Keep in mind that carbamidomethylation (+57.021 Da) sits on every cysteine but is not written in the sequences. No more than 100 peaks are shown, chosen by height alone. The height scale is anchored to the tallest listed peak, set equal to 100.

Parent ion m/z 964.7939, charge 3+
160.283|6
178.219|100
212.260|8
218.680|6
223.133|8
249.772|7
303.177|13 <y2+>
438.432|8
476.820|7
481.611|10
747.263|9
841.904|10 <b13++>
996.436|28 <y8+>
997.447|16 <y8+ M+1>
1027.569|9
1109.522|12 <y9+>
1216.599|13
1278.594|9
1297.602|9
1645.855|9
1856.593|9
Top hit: LGEYEDVSRVEK[GG]YTISQEAYDQR - low
Measured neutral mass: 2891.360 Da

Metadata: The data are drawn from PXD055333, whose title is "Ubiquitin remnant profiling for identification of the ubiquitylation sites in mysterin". Source species: Homo sapiens. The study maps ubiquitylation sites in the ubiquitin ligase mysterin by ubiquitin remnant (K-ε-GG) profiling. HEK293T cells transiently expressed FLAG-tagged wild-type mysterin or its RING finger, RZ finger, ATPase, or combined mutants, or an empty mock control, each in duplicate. Experimental condition: strain: HEK293T; material: cells; genotype: mysterin RING finger and ATPase mutant (H4014N/K2426A/K2775A) overexpression; extract: K-ε-GG ubiquitin remnant peptide enrichment. Proteins were subjected to digestion with trypsin. Tandem mass spectra were obtained on Orbitrap Fusion Lumos by means of HCD fragmentation.